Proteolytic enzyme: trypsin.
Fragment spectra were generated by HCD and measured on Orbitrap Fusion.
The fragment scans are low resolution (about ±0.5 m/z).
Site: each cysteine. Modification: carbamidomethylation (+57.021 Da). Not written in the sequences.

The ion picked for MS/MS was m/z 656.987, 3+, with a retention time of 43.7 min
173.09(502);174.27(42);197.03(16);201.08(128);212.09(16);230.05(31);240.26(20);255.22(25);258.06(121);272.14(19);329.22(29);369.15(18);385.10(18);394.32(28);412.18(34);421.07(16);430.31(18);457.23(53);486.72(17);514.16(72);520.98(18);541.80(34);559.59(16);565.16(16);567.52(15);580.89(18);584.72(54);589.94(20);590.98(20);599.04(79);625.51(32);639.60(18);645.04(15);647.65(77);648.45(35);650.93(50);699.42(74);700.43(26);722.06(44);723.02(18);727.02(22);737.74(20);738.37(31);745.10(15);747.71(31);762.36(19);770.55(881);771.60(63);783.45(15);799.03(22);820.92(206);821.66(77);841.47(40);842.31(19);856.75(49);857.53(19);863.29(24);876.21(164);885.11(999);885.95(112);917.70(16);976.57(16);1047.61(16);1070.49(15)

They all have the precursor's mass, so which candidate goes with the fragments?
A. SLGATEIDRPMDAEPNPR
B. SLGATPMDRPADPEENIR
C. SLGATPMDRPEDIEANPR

SLGATPMDRPEDIEANPR, option C.

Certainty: 99%
Assigned peaks:
  173.09 a2
  201.08 b2
  230.05 a3
  258.06 b3
  329.22 b4
  412.18 b5-H2O
  457.23 y4
  599.04 y10++
  699.42 y6
  700.43 y6 M+1
  722.06 y12++
  770.55 y13++
  820.92 y14++
  876.21 y16-H2O++ or y16-NH3++
  885.11 y16++